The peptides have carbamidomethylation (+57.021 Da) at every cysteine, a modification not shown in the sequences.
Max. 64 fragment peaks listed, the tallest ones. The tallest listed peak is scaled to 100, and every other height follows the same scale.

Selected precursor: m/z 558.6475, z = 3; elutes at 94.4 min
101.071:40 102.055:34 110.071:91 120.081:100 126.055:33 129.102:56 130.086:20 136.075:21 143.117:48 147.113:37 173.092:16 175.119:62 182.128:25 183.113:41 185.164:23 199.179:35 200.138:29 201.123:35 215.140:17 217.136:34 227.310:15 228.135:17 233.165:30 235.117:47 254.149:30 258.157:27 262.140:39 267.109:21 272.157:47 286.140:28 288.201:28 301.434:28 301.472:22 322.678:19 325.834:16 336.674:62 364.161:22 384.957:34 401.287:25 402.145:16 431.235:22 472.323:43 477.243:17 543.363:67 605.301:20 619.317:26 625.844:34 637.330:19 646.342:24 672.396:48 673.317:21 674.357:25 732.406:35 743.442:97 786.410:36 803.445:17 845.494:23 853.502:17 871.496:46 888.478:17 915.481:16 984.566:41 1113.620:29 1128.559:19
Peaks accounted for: y1 +R at 175.119; y2 +L at 288.201; y3 +L at 401.287; y4 +A at 472.323; y5 +A at 543.363; y6 +E at 672.396; y7 +A at 743.442; y8 +Q at 871.496; y9 +L at 984.566; y10 +E at 1113.620; y11^2 +H at 625.844; b2 +QV at 228.135; b7 at 803.445; b12^2 at 637.330; y8-18 at 853.502; b5-18^2 at 272.157; b6-17 at 673.317; b6-18^2 at 336.674; b7-17 at 786.410; a1 at 101.071; a2 at 200.138; int(PH) at 235.117; int(HE) at 267.109; int(PHE) at 364.161; int(PHEL) at 477.243; int(PHELQ) at 605.301; E immonium at 102.055; H immonium at 110.071
Proposed peptides:
1) QVVPHELQAEAALLR (very high)
Modified residues: none
Calculated mass: 1672.9261 Da
Share of listed intensity explained: 51%
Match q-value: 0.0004
Observed mass: 1672.921 Da
Order taken from the database: Q1-V2, V3-P4

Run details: This one is from Sus scrofa domesticus. The protease here was trypsin. Peptides were fragmented with HCD and the spectra were recorded on Q Exactive HF.